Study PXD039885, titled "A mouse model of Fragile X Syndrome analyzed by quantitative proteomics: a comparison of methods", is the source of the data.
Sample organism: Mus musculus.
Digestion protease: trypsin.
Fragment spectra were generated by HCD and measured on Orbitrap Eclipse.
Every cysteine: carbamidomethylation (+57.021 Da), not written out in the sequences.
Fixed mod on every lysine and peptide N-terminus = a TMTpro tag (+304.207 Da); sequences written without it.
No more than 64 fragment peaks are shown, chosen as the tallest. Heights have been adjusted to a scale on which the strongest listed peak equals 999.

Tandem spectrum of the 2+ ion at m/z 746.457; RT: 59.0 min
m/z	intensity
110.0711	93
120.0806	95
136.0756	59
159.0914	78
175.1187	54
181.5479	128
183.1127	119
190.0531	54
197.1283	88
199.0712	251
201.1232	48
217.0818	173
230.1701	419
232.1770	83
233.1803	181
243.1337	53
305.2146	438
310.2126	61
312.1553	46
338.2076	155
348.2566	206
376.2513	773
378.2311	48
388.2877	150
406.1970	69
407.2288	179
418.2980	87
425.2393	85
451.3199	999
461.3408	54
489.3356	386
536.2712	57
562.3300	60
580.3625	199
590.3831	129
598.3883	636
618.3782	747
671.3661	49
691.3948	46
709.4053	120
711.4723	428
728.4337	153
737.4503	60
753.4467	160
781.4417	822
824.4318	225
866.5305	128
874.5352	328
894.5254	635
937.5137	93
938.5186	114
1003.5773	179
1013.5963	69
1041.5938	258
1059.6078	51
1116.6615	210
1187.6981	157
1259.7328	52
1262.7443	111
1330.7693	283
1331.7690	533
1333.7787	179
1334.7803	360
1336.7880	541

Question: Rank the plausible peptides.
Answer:
1) ALEYIFK (confidence 0.90)
2) ALEYLFK (confidence 0.10)

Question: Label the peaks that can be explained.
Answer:
120.0806: imm F
136.0756: imm Y
243.1337: internal LE
305.2146: tag ion
348.2566: a1
376.2513: b1
406.1970: internal LEY
451.3199: y1
461.3408: a2
489.3356: b2
590.3831: a3
598.3883: y2
618.3782: b3
711.4723: y3
737.4503: parent-H2O++
753.4467: a4
781.4417: b4
866.5305: a5
874.5352: y4
894.5254: b5
1003.5773: y5
1013.5963: a6
1041.5938: b6
1116.6615: y6

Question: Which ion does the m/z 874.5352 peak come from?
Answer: That's y4 at m/z 874.5352, in other words the last 4 residues (YIFK), charge 1+.

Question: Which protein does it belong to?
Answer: Dedicator of cytokinesis protein 1 (Dock1, Q8BUR4), residues 741 to 747 (other genes whose proteins hold it: 1).

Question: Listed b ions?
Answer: b1, b2, b3, b4, b5 and b6.

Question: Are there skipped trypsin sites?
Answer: No missed sites.